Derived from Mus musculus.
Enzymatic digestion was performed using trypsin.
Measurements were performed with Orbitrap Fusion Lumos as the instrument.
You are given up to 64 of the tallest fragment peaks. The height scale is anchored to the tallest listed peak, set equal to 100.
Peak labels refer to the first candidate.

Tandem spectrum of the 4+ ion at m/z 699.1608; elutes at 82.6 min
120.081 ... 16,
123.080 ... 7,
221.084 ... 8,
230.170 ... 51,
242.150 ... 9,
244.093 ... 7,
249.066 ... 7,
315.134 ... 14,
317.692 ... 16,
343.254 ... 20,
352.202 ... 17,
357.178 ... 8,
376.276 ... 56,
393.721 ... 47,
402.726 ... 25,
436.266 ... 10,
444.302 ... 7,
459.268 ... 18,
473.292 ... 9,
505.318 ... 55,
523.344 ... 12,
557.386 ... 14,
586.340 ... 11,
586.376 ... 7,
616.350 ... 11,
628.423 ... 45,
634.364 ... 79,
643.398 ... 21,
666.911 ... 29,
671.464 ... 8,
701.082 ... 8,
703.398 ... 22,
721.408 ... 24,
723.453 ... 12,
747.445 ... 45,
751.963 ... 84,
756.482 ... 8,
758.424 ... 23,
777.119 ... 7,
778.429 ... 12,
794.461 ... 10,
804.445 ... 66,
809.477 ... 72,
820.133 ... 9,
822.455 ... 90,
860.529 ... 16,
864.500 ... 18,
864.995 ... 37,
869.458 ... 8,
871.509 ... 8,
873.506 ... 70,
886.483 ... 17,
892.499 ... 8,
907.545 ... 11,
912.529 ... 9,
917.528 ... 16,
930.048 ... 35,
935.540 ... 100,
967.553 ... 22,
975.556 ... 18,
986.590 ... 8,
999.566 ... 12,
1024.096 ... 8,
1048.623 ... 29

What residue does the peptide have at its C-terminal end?
Lysine (K).

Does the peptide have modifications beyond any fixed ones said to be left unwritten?
Yes. On the peptide: a TMT 6/10/11-plex tag on the N-terminus, a TMT 6/10/11-plex tag on K12 and a TMT 6/10/11-plex tag on K18.

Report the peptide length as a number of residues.
Residue count: 18.

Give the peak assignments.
[(376.276, "y1"), (505.318, "y2"), (747.445, "y4"), (860.529, "y5"), (975.556, "y6"), (666.911, "y7^2"), (723.453, "y8^2"), (751.963, "y9^2"), (809.477, "y10^2"), (873.506, "y11^2"), (930.048, "y12^2"), (986.590, "y13^2"), (343.254, "b1"), (721.408, "b4"), (822.455, "b5"), (935.540, "b6"), (1048.623, "b7"), (967.553, "b13^2"), (1024.096, "b14^2"), (616.350, "y3-H2O"), (864.500, "y11-H2O^2"), (864.995, "y11-NH3^2"), (703.398, "b4-H2O"), (804.445, "b5-H2O"), (917.528, "b6-H2O"), (794.461, "a5"), (907.545, "a6"), (242.150, "internal LQ"), (244.093, "internal QD"), (357.178, "internal LQD"), (473.292, "internal K(+229.16)D"), (586.376, "internal LK(+229.16)D"), (643.398, "internal DGLK(+229.16)"), (230.170, "cleaved tag")]

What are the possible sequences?
(+229.16)-LYQSTLLQDGLK(+229.16)DLLEEK(+229.16) 99%

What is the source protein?
Kelch-like protein 41 (Klhl41, A2AUC9), residues 13 to 30.

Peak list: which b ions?
b1, b4, b5, b6, b7, b13 and b14.